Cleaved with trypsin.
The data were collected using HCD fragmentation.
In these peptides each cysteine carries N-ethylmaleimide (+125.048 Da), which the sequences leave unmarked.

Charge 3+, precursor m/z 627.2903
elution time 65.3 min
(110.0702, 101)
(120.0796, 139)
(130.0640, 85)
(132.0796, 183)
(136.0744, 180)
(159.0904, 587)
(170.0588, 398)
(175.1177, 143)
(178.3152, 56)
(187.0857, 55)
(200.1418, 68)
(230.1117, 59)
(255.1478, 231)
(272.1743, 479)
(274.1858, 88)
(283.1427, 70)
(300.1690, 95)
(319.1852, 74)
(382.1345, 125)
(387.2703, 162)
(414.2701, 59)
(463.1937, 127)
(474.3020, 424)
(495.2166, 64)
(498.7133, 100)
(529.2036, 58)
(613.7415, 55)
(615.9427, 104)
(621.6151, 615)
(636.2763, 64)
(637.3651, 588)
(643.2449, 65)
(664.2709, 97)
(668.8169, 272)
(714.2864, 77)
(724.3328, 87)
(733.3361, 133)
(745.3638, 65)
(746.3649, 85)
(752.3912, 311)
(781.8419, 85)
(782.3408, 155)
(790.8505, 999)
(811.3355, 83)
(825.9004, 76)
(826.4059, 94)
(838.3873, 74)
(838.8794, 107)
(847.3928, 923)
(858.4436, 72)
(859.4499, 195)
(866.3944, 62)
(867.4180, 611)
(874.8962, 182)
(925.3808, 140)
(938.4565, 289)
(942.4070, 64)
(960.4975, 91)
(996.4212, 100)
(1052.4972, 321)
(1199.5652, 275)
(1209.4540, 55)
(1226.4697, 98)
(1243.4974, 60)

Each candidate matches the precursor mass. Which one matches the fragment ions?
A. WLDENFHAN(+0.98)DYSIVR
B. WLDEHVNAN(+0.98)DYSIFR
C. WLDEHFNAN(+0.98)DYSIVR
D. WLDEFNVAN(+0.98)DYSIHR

Option C, WLDEHFNAN(+0.98)DYSIVR. b and y ions with a match: 16 for A, 7 for B, 18 for C and 6 for D.

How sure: near certain
Fragment assignments: y1 (175.1177) | y2 (274.1858) | y3 (387.2703) | y4 (474.3020) | y5 (637.3651) | y5(2+) (319.1852) | y6 (752.3912) | y7 (867.4180) | y8 (938.4565) | y9 (1052.4972) | y10 (1199.5652) | y11(2+) (668.8169) | y12(2+) (733.3361) | y13(2+) (790.8505) | y14(2+) (847.3928) | b2 (300.1690) | b7 (942.4070) | b10 (1243.4974) | y12-H2O(2+) (724.3328) | y13-H2O(2+) (781.8419) | y13-NH3(2+) (782.3408) | y14-H2O(2+) (838.3873) | y14-NH3(2+) (838.8794) | b7-NH3 (925.3808) | b7-NH3(2+) (463.1937) | b8-NH3 (996.4212) | b8-NH3(2+) (498.7133) | b10-NH3 (1226.4697) | b10-NH3(2+) (613.7415) | a2 (272.1743) | p-NH3(3+) (621.6151) | DEH internal (382.1345) | LDEH internal (495.2166) | DEHF internal (529.2036) | immonium H (110.0702) | immonium F (120.0796) | immonium Y (136.0744) | immonium W (159.0904)